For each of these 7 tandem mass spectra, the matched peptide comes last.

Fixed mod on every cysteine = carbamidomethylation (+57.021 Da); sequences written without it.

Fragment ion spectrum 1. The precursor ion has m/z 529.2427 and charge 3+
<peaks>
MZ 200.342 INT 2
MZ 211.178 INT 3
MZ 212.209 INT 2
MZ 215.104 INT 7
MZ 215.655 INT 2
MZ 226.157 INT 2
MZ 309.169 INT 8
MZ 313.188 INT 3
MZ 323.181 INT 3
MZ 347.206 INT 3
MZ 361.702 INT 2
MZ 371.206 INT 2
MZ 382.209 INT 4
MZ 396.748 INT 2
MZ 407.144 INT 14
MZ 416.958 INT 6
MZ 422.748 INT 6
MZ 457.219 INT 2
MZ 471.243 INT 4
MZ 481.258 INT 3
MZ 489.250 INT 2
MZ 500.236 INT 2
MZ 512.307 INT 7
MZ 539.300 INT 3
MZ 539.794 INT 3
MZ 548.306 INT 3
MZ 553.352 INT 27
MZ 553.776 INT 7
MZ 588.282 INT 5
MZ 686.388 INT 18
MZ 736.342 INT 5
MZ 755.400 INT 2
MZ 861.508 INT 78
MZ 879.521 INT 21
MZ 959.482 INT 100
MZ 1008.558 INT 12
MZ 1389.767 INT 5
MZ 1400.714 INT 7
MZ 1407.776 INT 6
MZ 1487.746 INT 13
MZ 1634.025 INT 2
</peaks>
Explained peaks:
313.188: b3
347.206: y3
382.209: b4-H3PO4
553.776: y9++
588.282: y10-H3PO4++
686.388: y6
755.400: y7-H3PO4
1008.558: y9-H3PO4
1400.714: y12-H3PO4
Best candidate: SPKS[+79.9663]PRS[+79.9663]PLEATR
Estimated confidence: 0.85
Formula: C60H106N20O26P2; Calculated monoisotopic mass: 1584.7062 Da; Protein match: Zinc finger protein 592 (ZNF592, Q92610); Stretches of unproven order: S1-K3, P5-S7, P8-E10, A11-R13

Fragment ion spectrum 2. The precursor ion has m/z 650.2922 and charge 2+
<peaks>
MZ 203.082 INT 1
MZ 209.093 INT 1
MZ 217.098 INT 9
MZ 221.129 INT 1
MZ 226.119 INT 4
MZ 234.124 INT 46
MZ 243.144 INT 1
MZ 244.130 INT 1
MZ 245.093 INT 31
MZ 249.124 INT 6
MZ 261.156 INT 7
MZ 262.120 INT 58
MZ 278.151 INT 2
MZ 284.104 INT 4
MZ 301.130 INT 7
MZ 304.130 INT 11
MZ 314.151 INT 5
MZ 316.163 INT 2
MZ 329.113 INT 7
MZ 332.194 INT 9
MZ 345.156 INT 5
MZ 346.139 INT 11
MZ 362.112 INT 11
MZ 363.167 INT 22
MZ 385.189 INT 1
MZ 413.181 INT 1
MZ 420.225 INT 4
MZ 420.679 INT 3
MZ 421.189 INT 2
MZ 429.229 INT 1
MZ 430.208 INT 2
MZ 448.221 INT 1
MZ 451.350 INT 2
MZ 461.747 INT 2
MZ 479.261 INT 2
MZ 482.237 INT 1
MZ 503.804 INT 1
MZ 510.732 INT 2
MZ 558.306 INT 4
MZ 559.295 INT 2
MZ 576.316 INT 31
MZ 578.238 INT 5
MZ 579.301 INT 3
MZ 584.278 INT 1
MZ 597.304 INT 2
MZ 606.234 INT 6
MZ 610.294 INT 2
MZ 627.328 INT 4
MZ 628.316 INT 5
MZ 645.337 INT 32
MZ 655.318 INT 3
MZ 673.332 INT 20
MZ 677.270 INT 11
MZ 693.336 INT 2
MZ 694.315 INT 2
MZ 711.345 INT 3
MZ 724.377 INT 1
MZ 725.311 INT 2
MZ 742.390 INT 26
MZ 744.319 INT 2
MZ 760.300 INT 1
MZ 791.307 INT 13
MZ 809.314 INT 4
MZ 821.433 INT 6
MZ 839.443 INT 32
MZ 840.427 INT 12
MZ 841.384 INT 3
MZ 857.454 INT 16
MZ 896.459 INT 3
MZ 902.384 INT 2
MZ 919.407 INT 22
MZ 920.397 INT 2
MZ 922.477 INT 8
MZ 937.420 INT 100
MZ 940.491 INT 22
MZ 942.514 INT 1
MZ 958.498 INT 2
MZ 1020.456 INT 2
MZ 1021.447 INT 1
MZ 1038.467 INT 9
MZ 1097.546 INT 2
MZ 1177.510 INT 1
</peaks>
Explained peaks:
221.129: int(FT-CO)
234.124: a2
243.144: y2-H2O
244.130: y2-NH3
245.093: b2-NH3
249.124: int(FT)
261.156: y2
262.120: b2
316.163: int(PFA)
332.194: y3
345.156: b3-H2O
346.139: b3-NH3
362.112: int(PPS[+79.9663])
363.167: b3
420.225: y8-H3PO4++
430.208: int(PFAN)
479.261: y4
510.732: y9-H2O++
559.295: y5-NH3
576.316: y5
606.234: int(PPS[+79.9663]PF)
645.337: y6-H3PO4
677.270: int(PPS[+79.9663]PFA)
725.311: y6-H2O
742.390: y7-H3PO4
839.443: y8-H3PO4
919.407: y8-H2O
920.397: y8-NH3
937.420: y8
940.491: y9-H3PO4
1020.456: y9-H2O
1021.447: y9-NH3
1038.467: y9
Best candidate: NFTPPS[+79.9663]PFANK
Estimated confidence: 0.99
Formula: C57H83N14O19P; Calculated monoisotopic mass: 1298.5697 Da; Protein match: Ubinuclein-1 (UBN1, Q9NPG3); Stretches of unproven order: N1-F2, P4-S6, N10-K11

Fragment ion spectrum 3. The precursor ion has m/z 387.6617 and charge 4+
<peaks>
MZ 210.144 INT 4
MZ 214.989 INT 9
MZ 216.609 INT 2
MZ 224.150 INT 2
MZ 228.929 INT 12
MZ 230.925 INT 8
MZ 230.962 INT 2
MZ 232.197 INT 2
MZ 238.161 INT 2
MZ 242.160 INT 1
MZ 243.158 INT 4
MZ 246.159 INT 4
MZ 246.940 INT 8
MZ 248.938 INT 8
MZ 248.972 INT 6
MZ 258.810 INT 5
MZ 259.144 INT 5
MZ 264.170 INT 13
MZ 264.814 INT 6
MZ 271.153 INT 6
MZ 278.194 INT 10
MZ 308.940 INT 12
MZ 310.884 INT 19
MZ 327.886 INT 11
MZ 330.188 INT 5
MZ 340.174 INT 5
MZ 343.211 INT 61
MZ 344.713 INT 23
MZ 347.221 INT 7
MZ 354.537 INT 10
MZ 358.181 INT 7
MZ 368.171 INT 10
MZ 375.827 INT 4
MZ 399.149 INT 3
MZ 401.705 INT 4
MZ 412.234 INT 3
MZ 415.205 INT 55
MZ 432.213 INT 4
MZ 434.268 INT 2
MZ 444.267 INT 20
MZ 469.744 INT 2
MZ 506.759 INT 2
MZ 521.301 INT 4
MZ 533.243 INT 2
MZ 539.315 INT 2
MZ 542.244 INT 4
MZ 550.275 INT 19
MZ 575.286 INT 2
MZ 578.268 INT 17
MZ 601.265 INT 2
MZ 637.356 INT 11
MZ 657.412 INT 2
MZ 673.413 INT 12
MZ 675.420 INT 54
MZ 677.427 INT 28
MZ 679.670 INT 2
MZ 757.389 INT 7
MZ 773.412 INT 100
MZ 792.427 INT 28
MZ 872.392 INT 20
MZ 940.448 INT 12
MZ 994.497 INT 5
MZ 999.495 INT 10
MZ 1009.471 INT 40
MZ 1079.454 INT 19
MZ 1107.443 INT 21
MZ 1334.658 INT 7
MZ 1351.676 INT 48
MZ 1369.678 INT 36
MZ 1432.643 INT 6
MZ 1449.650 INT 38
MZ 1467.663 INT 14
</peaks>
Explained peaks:
243.158: a3
246.159: y2
271.153: b3
330.188: a4
340.174: b4-H2O
343.211: y3
358.181: b4
368.171: y6-H3PO4++
412.234: y4-H3PO4
415.205: b5
550.275: a6
578.268: b6
872.392: y7-H3PO4
940.448: b9-H3PO4
1107.443: b10-H3PO4
Best candidate: RGGSGYHS[+79.9663]RS[+79.9663]PAR
Estimated confidence: 0.98
Formula: C56H92N24O24P2; Calculated monoisotopic mass: 1546.6192 Da; Protein match: Serine/arginine repetitive matrix protein 2 (SRRM2, Q9UQ35); Stretches of unproven order: R1-G3, H7-S10, A12-R13

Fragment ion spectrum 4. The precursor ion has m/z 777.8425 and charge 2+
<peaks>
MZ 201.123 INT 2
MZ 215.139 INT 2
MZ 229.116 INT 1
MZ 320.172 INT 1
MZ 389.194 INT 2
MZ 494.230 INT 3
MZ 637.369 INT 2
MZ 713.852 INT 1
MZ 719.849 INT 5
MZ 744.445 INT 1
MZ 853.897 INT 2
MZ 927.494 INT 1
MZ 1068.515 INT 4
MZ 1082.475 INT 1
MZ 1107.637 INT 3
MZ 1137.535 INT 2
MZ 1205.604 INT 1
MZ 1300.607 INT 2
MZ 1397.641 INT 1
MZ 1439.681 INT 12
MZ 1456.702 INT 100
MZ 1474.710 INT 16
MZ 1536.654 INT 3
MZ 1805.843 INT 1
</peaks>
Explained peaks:
320.172: b2
389.194: b3-H3PO4
637.369: y5
1068.515: y9
1082.475: b9-H3PO4
1137.535: y10-H3PO4
1300.607: y11-H3PO4
Best candidate: RYS[+79.9663]GNMEYVISR
Estimated confidence: 0.90
Formula: C63H100N19O23PS; Calculated monoisotopic mass: 1553.6698 Da; Protein match: Serine/threonine-protein kinase LATS1 (LATS1, O95835); Stretches of unproven order: R1-Y2, G4-E7, Y8-R12

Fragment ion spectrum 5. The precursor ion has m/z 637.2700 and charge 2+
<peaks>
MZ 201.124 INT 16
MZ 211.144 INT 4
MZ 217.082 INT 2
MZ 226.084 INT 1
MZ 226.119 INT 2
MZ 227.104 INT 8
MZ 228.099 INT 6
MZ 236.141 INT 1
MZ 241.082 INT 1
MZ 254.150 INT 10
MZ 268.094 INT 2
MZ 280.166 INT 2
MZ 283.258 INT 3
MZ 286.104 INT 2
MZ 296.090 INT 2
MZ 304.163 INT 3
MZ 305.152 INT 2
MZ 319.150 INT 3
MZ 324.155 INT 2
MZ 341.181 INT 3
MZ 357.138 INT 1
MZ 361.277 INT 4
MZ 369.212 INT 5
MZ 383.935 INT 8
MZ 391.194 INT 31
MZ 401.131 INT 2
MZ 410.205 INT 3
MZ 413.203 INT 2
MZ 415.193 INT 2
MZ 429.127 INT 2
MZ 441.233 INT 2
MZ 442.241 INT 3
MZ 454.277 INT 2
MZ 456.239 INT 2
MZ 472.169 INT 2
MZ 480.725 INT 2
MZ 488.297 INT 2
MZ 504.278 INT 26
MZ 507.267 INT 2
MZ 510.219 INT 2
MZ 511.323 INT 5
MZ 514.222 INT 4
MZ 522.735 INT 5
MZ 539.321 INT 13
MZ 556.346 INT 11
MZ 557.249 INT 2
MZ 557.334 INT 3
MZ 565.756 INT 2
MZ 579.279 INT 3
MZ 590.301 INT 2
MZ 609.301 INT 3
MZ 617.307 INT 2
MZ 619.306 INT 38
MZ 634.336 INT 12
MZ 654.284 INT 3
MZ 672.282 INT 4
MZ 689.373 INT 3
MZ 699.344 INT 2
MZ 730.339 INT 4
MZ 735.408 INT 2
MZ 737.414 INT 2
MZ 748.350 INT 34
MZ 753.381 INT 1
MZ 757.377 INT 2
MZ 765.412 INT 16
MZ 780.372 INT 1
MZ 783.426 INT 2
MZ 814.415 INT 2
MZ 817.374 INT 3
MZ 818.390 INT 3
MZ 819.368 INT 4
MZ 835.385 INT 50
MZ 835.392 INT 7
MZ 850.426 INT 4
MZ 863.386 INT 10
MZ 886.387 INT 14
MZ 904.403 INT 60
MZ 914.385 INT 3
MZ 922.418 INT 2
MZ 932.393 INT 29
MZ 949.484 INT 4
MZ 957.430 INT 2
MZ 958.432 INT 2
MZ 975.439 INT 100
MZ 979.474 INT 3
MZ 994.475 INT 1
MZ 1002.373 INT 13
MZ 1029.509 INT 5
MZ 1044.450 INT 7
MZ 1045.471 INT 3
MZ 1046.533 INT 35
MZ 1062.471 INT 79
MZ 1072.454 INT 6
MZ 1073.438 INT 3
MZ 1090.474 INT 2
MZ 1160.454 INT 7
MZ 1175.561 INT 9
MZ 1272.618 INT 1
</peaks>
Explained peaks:
201.124: b2
217.082: int(SE)
254.150: b3-H2O
304.163: y2
341.181: b4-H3PO4
391.194: y3
504.278: y4
619.306: y5
672.282: b7-H3PO4
730.339: y6-H2O
748.350: y6
817.374: y7-H2O
835.385: y7
904.403: y8-H3PO4
975.439: y9-H3PO4
1002.373: y8
1062.471: y10-H3PO4
1160.454: y10
Best candidate: LSAS[+79.9663]SEDISER
Estimated confidence: 0.98
Formula: C47H81N14O25P; Calculated monoisotopic mass: 1272.5235 Da; Protein match: Mitogen-activated protein kinase kinase kinase 1 (MAP3K1, Q13233); Stretches of unproven order: E10-R11

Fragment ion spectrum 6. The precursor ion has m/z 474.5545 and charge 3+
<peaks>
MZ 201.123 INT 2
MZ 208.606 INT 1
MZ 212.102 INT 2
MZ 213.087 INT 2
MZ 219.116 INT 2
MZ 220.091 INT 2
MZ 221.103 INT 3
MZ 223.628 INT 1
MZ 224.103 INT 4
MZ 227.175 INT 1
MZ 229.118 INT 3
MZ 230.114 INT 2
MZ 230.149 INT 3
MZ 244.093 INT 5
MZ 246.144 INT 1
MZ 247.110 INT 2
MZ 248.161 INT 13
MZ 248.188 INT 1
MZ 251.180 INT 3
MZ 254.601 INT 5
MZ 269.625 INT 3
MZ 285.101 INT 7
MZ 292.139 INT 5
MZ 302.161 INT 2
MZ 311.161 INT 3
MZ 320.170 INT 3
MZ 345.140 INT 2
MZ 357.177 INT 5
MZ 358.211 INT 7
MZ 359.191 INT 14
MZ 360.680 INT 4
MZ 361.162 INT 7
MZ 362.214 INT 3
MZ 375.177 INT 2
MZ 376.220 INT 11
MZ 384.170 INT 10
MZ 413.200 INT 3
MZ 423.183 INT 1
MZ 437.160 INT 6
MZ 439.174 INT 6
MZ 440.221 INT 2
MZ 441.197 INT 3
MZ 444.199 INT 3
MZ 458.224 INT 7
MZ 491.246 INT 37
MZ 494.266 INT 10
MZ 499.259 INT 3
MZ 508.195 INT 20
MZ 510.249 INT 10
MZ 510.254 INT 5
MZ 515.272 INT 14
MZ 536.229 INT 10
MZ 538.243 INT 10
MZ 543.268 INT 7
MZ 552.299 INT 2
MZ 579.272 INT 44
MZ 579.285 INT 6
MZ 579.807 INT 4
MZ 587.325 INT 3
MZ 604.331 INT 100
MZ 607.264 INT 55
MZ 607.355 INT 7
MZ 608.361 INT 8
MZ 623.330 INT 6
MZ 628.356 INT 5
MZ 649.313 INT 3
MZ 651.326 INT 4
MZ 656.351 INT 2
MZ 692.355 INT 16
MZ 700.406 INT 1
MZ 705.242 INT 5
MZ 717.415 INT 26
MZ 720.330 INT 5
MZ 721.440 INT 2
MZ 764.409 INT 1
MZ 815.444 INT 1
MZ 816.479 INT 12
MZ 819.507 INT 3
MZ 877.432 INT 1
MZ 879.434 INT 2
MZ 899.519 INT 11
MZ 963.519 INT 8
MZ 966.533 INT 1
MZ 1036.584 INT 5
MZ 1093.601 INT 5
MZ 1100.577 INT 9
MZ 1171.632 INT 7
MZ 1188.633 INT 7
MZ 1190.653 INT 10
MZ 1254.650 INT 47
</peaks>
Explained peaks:
201.123: int(LD-CO)
212.102: int(QT-H2O)
219.116: int(M[+15.9949]V-CO)
224.103: b3-H3PO4
227.175: int(IL)
229.118: int(LD)
230.114: int(QT)
230.149: y2-H2O
244.093: int(DQ)
247.110: int(M[+15.9949]V)
248.161: y2
254.601: b5-H3PO4++
285.101: int(HM[+15.9949])
292.139: int(PGH)
345.140: int(DQT)
357.177: int(LDQ)
358.211: y3-H2O
359.191: y3-NH3
360.680: b7-H3PO4++
361.162: b4-H3PO4
376.220: y3
384.170: int(HM[+15.9949]V)
439.174: int(PGHM[+15.9949])
458.224: int(LDQT)
491.246: y4
508.195: b5-H3PO4
538.243: int(PGHM[+15.9949]V)
604.331: y5
607.264: b6-H3PO4
651.326: int(PGHM[+15.9949]VI)
705.242: b6
717.415: y6
816.479: y7
899.519: y8-CH4SO
963.519: y8
1036.584: y9-CH4SO
1093.601: y10-CH4SO
1100.577: y9
1190.653: y11-CH4SO
1254.650: y11
Best candidate: S[+79.9663]PGHM[+15.9949]VILDQTK
Estimated confidence: 0.99
Formula: C57H97N16O22PS; Calculated monoisotopic mass: 1420.6422 Da; Protein match: SAFB-like transcription modulator (SLTM, Q9NWH9); Stretches of unproven order: P2-G3, T11-K12

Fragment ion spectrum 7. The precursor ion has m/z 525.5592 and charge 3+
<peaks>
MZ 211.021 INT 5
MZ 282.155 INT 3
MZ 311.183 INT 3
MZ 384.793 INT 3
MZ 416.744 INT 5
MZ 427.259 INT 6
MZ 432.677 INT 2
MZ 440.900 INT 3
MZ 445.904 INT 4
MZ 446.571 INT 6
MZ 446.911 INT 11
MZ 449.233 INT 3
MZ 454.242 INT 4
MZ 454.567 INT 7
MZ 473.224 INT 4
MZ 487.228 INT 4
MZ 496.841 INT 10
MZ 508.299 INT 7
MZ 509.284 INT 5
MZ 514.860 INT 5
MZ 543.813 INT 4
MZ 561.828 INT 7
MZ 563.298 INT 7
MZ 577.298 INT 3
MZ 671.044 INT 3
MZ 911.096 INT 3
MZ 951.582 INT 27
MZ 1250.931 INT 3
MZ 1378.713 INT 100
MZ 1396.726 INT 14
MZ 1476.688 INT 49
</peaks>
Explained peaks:
282.155: y4++
416.744: y6++
563.298: y4
577.298: y9-H3PO4++
Best candidate: S[+79.9663]RS[+79.9663]HDRLPYQR
Estimated confidence: 0.90
Formula: C59H97N23O24P2; Calculated monoisotopic mass: 1573.6552 Da; Protein match: Dual specificity protein kinase CLK3 (CLK3, P49761); Stretches of unproven order: S1-D5, R6-L7, P8-R11

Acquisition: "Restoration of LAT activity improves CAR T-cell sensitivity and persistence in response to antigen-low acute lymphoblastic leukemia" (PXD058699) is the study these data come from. The sample material stems from Homo sapiens. Digestion was done with trypsin. Measurements were performed with Q Exactive HF-X as the instrument. Note that fragments of known charge are reported as if singly charged.